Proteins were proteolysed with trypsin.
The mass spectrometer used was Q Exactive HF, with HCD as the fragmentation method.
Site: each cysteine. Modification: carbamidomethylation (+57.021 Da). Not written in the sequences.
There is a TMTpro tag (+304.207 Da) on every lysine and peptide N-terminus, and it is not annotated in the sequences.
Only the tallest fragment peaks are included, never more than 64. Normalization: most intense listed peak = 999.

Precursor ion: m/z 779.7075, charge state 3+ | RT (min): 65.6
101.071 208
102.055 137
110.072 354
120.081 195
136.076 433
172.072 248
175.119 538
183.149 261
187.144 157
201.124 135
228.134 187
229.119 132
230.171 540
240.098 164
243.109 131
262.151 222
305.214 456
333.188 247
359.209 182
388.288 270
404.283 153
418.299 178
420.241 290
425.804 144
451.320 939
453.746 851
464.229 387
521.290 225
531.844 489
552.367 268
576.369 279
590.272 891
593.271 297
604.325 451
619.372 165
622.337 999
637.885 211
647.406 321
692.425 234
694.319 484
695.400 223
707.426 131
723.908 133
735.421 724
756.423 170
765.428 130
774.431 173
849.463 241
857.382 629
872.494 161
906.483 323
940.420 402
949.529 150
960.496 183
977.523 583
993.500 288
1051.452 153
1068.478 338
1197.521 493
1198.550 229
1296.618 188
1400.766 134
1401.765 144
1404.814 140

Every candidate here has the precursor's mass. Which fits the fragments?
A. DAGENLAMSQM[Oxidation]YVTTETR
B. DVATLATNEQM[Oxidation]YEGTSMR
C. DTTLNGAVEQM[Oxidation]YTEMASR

Option C.

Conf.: 99%
Fragment assignments:
ion	m/z
y1 +R	175.119
y2 +S	262.151
y3 +A	333.188
y4 +M	464.229
y5 +E	593.271
y6 +T	694.319
y7 +Y	857.382
b1 +D	420.241
b2 +T	521.290
b3 +T	622.337
b4 +L	735.421
b5 +N	849.463
b6 +G	906.483
b7 +A	977.523
y8-CH4SO	940.420
y9-CH4SO	1068.478
y10-CH4SO	1197.521
b3-H2O	604.325
b7-NH3	960.496
a4	707.426
a7	949.529
GAV internal	228.134
NGA internal	243.109
Q immonium	101.071
E immonium	102.055
Y immonium	136.076
intact tag	305.214